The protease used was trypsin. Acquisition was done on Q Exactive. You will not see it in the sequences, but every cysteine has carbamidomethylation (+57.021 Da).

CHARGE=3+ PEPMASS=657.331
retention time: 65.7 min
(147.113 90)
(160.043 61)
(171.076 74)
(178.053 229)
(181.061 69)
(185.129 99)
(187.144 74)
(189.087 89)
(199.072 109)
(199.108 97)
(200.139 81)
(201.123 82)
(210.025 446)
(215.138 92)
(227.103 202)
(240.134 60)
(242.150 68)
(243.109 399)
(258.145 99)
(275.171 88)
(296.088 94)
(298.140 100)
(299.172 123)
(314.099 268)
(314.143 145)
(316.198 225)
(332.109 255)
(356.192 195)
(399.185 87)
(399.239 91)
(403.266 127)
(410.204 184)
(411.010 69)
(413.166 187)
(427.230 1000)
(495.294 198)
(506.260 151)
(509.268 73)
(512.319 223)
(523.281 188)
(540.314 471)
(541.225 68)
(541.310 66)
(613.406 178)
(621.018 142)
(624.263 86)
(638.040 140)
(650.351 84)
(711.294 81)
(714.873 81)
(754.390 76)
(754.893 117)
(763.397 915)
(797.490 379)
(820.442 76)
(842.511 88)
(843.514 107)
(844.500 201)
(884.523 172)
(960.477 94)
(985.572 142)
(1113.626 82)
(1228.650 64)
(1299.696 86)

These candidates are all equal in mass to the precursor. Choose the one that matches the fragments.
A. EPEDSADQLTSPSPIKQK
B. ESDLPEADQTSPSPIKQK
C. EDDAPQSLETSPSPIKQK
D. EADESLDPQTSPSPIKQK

Answer B: ESDLPEADQTSPSPIKQK.

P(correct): 99%
Interpreted peaks: y1 147.113 | a2 189.087 | b2-H2O 199.072 | y2-NH3 258.145 | y2 275.171 | internal-PEA 298.140 | b3-H2O 314.099 | b3 332.109 | y3 403.266 | internal-PEAD 413.166 | internal-PEADQ 541.225 | y5 613.406 | y12^2 650.351 | y13^2 714.873 | y14-H2O^2 754.390 | y14-NH3^2 754.893 | y14^2 763.397 | y7 797.490 | y8 884.523 | y9 985.572 | y10 1113.626 | y11 1228.650 | y12 1299.696